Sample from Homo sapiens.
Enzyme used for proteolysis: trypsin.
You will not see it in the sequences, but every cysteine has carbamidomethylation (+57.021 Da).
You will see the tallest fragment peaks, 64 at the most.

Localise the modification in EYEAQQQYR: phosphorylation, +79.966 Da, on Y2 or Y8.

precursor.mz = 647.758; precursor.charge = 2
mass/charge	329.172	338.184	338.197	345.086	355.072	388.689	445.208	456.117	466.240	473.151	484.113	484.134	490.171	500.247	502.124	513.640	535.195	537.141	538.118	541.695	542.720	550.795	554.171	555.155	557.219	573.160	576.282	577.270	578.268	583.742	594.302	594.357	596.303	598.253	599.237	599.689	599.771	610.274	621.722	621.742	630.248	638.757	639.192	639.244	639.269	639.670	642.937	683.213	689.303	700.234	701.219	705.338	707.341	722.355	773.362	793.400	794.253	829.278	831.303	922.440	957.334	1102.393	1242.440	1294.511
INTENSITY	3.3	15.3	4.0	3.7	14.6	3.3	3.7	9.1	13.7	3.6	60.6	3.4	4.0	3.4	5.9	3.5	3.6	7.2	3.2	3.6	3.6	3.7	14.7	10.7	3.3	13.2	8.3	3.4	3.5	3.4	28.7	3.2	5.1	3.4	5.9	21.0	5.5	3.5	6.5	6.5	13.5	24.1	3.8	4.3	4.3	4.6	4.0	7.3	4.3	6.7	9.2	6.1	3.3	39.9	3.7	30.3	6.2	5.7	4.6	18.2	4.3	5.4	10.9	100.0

With the modification at Y2, the peptide reads EY(ph)EAQQQYR. A fit to y4 at 594.302, y5 at 722.355 and y6 at 793.400 is obtained with Y2 and not with Y8.

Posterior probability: 0.99
Matched peaks:
338.184,y2
345.086,a2
355.072,b2-H2O
388.689,y6-NH3++
466.240,y3
484.113,b3-H2O
502.124,b3
555.155,b4-H2O
573.160,b4
577.270,y4-NH3
594.302,y4
638.757,parent-H2O++
639.244,parent-NH3++
683.213,b5-H2O
701.219,b5
705.338,y5-NH3
722.355,y5
793.400,y6
829.278,b6
922.440,y7
957.334,b7
1102.393,b8-H2O
1294.511,parent